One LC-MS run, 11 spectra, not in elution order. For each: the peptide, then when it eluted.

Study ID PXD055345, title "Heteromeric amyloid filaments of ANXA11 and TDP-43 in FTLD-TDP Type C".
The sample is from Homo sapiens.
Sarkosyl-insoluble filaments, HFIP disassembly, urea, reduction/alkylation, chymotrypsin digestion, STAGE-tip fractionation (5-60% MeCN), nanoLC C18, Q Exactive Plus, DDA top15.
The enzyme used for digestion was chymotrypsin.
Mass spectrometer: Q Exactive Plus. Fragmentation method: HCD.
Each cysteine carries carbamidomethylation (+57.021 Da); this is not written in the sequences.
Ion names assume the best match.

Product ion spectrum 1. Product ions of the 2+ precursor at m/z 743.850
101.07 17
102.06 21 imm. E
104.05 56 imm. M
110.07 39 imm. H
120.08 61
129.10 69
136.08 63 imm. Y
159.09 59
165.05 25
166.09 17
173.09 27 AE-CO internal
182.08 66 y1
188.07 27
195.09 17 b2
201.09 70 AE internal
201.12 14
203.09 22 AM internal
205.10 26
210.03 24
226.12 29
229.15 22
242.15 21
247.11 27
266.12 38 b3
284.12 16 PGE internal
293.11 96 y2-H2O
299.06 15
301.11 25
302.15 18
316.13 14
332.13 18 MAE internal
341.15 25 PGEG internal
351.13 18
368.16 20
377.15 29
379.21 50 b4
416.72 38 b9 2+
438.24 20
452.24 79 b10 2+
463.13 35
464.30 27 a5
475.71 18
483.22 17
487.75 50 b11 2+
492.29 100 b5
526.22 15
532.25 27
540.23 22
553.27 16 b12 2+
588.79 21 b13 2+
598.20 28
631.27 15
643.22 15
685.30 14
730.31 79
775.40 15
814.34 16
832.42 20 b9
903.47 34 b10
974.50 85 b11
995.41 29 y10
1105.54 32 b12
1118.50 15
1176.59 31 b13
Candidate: GHALLPGEGAAMAEY, 0.99
tR = 77.2 min

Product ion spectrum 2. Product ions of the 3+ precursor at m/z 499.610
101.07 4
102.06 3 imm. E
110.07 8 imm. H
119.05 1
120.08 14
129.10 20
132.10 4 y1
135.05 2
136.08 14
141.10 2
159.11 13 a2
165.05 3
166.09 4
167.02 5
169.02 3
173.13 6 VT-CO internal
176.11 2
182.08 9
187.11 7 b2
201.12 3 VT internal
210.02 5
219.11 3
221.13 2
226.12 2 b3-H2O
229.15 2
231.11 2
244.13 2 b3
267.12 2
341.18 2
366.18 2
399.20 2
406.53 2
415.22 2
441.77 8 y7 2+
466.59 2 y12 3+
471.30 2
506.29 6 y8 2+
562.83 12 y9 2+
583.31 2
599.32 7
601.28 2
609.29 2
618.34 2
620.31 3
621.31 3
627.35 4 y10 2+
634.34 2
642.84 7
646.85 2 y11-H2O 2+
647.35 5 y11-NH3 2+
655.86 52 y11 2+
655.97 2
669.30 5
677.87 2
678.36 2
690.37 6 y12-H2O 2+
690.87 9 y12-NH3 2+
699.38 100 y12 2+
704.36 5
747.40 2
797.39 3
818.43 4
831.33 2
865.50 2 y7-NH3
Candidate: VSGELEHVTRRTL, 0.99
tR = 38.9 min

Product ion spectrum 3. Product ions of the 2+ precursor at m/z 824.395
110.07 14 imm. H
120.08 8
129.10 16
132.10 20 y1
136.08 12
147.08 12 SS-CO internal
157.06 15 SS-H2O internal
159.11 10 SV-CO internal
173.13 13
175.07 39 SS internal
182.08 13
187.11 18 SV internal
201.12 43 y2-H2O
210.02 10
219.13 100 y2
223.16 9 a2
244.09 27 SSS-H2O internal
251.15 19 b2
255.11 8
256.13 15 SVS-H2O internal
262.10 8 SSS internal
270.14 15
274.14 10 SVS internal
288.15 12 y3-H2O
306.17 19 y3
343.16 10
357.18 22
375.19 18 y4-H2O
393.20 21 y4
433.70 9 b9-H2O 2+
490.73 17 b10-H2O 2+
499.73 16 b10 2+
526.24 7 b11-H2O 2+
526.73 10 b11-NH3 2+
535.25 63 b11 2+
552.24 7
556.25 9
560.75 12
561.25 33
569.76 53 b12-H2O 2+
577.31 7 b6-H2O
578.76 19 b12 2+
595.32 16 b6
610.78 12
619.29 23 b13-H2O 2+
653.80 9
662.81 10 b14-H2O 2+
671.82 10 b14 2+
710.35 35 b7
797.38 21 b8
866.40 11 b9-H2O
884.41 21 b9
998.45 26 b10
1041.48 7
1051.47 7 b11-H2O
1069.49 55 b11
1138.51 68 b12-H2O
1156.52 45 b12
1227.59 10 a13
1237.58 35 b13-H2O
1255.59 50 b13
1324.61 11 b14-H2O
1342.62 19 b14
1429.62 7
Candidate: HLGSSLDSSNASVSSSL, 0.99
tR = 59.2 min

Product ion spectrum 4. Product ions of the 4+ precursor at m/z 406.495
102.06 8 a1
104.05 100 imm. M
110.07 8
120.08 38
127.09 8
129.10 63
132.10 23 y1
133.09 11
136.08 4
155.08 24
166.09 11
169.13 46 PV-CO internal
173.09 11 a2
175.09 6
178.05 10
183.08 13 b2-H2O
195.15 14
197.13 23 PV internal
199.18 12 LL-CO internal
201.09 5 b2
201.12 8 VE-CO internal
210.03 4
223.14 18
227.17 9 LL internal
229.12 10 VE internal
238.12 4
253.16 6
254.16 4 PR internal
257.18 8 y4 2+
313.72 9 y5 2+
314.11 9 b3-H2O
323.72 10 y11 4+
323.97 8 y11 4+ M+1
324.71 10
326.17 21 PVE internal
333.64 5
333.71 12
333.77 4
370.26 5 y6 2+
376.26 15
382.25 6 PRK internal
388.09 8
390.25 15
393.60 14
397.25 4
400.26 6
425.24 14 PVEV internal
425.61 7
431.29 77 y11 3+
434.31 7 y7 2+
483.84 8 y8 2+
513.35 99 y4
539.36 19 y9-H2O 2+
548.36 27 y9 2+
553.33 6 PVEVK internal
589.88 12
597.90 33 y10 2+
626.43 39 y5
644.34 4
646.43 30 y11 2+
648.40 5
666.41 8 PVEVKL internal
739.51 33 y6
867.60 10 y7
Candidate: EAMPVEVKLLPRKL, 0.99
tR = 82.1 min

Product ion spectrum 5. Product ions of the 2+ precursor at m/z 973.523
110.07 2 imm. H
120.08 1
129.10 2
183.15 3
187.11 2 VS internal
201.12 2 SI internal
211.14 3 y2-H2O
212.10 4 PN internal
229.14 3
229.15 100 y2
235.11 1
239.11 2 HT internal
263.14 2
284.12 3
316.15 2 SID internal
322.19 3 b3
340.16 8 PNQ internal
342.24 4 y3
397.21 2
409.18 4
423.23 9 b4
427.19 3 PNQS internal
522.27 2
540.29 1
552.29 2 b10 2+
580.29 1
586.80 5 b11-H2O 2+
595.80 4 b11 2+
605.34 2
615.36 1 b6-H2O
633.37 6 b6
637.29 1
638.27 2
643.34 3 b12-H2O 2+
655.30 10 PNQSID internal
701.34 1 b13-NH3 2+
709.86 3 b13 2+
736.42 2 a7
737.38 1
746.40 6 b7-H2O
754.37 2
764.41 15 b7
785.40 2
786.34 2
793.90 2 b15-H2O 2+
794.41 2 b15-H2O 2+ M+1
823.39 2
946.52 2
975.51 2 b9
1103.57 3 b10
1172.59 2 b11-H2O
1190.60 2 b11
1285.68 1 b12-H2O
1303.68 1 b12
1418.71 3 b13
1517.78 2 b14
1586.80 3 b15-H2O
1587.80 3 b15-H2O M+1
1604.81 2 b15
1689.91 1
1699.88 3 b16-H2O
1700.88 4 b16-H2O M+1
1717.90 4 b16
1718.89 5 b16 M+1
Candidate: AIHTPLMPNQSIDVSLPL, 0.99
tR = 97.3 min

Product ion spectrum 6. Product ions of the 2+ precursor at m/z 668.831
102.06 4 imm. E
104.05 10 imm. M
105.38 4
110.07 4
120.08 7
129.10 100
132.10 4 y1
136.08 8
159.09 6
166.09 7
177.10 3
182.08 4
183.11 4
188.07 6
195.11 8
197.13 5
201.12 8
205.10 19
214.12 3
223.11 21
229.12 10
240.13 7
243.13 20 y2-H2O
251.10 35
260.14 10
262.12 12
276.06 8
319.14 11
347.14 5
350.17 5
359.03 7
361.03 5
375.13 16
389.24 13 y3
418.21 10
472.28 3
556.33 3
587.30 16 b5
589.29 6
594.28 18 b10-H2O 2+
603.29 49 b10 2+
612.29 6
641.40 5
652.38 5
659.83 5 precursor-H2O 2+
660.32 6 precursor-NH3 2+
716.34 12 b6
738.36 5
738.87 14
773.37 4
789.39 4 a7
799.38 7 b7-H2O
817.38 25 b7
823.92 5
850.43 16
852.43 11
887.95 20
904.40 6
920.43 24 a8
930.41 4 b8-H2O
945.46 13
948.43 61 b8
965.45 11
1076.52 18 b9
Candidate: RALMDETMKEL, 0.99
tR = 66.1 min

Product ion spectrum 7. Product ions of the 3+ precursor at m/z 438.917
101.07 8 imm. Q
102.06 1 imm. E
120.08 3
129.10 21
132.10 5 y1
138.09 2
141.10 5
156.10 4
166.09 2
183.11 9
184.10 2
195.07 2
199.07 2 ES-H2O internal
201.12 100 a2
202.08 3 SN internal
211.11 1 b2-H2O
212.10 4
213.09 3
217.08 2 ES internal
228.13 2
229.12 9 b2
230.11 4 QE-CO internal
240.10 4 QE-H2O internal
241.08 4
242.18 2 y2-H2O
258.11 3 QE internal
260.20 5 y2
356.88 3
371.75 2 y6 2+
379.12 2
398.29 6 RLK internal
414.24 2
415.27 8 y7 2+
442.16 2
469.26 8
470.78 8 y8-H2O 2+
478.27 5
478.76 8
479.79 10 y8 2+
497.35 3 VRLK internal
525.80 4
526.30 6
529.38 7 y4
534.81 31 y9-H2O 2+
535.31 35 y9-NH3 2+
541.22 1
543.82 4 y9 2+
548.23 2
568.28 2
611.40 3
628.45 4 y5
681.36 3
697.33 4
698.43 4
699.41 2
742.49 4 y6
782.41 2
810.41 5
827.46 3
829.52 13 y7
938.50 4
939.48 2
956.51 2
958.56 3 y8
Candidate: DLQESNVRLKL, 0.99
tR = 65.7 min

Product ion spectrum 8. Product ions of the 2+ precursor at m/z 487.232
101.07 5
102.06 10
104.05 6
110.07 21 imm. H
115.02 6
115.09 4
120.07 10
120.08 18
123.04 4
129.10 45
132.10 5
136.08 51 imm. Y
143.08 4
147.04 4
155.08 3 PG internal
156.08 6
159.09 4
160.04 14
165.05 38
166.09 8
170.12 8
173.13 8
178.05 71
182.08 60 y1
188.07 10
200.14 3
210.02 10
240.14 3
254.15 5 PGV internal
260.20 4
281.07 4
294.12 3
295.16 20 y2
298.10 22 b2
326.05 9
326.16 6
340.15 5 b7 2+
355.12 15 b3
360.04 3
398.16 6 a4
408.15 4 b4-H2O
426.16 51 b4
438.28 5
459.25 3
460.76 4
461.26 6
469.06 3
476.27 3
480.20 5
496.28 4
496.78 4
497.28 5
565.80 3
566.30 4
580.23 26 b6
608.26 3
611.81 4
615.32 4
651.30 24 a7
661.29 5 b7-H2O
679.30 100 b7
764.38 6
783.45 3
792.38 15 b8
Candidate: CHGAPGVIY, 0.99
tR = 41.2 min

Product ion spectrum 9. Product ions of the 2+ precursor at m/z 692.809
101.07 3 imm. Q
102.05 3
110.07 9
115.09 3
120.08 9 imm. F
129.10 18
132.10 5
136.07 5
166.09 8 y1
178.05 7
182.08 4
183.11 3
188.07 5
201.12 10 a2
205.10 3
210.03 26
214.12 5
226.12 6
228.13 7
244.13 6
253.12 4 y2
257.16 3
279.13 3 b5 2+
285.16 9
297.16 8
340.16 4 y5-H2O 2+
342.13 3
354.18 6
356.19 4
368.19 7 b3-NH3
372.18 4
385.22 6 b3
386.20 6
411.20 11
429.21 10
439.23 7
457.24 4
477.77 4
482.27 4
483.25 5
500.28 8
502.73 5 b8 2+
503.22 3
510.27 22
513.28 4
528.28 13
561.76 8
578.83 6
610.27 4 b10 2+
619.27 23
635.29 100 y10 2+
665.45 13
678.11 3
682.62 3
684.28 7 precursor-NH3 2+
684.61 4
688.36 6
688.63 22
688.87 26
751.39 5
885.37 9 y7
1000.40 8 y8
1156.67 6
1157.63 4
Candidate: DIRDGMCRQSF, 0.99
tR = 47.2 min

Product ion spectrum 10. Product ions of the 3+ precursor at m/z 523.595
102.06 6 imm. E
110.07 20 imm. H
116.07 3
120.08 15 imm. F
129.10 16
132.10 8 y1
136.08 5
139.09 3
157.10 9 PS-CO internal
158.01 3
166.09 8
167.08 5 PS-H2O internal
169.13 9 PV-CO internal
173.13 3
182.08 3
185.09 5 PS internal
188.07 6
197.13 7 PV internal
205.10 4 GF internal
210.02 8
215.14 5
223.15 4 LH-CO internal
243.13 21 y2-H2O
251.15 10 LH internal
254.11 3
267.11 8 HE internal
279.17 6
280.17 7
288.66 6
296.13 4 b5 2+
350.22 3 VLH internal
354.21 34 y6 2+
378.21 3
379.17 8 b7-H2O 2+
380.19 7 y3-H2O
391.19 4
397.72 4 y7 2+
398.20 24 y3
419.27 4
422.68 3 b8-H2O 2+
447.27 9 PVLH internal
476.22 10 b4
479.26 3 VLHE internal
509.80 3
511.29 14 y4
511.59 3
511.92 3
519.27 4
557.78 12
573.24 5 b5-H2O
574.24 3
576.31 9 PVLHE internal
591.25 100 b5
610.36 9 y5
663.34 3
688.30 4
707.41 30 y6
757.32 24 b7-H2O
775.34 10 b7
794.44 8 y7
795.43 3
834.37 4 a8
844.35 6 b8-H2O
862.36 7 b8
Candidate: DRGFDPSSPVLHEL, 0.99
tR = 84.1 min

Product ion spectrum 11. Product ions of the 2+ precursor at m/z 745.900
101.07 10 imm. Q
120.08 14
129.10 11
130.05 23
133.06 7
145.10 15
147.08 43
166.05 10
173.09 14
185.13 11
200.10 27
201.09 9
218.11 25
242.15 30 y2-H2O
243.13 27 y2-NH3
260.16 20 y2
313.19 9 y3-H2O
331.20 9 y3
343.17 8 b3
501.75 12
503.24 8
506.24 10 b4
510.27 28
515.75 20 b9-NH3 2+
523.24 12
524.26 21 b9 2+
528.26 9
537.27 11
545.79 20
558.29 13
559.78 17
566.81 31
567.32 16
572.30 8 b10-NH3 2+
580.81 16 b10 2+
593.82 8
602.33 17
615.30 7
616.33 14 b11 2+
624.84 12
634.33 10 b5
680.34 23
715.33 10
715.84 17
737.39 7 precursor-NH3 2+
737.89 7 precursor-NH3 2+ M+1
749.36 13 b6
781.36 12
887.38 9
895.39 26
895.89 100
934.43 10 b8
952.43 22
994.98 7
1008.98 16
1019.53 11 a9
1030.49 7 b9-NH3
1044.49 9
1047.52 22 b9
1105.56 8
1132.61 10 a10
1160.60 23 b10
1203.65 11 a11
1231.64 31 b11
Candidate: RGEYKDNALLAQL, 0.99
tR = 75.4 min